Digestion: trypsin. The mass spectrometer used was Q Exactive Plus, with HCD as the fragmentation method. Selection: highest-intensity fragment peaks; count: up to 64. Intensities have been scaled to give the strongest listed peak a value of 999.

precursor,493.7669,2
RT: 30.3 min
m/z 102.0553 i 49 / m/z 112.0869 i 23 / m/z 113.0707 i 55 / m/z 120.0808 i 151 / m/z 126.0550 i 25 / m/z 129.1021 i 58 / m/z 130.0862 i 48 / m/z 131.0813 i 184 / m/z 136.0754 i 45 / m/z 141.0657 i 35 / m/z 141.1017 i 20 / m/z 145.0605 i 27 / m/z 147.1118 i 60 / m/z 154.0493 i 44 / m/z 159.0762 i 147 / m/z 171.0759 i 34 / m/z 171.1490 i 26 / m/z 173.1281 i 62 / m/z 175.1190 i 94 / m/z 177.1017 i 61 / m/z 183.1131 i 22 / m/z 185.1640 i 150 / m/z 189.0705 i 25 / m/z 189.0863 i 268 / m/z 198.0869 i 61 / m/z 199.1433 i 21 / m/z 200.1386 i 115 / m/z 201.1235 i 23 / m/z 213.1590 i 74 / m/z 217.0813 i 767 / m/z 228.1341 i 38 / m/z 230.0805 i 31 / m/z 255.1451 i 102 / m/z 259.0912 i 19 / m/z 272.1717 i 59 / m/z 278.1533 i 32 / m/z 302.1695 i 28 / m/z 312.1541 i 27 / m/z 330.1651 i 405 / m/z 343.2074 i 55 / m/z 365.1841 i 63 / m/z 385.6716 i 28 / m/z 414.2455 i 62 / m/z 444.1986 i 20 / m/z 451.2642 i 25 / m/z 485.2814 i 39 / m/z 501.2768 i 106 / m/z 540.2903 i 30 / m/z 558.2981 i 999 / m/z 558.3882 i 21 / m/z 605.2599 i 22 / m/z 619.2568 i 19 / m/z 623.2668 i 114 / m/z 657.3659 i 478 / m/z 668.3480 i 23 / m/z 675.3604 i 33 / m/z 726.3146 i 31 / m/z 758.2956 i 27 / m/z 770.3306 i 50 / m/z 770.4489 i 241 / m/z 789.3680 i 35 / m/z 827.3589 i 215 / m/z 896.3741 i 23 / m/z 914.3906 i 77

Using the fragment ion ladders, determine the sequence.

The neutral mass is 985.519 Da for the 2+ precursor at m/z 493.7669.

y series, C-terminal end first, starting from the mass of water plus a proton (19.018):
y1 175.1190: +156.1012 = R
y2 272.1717: +97.0527 = P
y3 343.2074: +71.0357 = A
y4 414.2455: +71.0381 = A
y5 501.2768: +87.0313 = S
y6 558.2981: +57.0213 = G
y7 657.3659: +99.0678 = V
y8 770.4489: +113.0830 = L/I
Taking the last y ion from MH+ leaves 216.08 = a mass that would fit D + T, or E + S

b ions: N-terminus first, starting mass one proton (1.007):
b2 217.0813: +216.0740 = a mass that would fit D + T, or E + S
b3 330.1651: +113.0838 = L/I

Combined: <gap 216.0740>LVGSAAPR. These steps give only the mass of each gap. I and L are not distinguished.

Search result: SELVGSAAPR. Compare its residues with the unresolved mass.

216.0740 = SE (calculated 216.075)
Whole peptide: calculated 985.519 Da, measured 985.519.

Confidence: confident, 99%
Assignments:
y6+	558.2981
b2+	217.0813
y7+	657.3659
b3+	330.1651
a2+	189.0863
y8+	770.4489
int(SA-CO)	131.0813
int(LV-CO)	185.1640
int(SA)	159.0762
y5+	501.2768
y2-NH3+	255.1451
y1+	175.1190
int(LV)	213.1590
y4+	414.2455
y2+	272.1717
y3+	343.2074
Imm-E	102.0553
int(SA-H2O)	141.0657
y6-H2O+	540.2903
a3+	302.1695
int(GS)	145.0605
b3-H2O+	312.1541
Imm-R-NH3	112.0869